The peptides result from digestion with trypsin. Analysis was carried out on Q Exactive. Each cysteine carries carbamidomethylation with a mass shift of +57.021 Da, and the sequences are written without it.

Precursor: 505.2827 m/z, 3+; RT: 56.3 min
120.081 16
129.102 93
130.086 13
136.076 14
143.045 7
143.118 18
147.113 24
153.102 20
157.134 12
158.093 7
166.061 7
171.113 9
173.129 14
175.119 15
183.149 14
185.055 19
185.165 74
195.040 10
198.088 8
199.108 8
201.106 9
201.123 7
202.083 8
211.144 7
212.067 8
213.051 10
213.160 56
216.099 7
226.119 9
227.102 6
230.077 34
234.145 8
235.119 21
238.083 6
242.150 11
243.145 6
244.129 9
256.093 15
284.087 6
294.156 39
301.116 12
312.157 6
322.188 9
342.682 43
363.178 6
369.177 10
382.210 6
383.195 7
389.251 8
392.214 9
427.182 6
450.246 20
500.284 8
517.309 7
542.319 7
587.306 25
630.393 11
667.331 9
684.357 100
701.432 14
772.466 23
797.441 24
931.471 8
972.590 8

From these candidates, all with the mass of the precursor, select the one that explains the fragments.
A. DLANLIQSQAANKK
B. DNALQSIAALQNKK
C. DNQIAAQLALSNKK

Option: B; peptide: DNALQSIAALQNKK. Per candidate, the matched b and y ions number 3 for A, 10 for B and 5 for C.

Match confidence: almost certain, 99%
Explained peaks:
129.102 → y1-H2O
130.086 → y1-NH3
147.113 → y1
202.083 → a2
212.067 → b2-H2O
213.051 → b2-NH3
230.077 → b2
284.087 → b3-NH3
301.116 → b3
389.251 → y3
500.284 → y4-NH3
517.309 → y4
542.319 → y10-NH3++
630.393 → y5
684.357 → b13++
701.432 → y6
772.466 → y7
972.590 → y9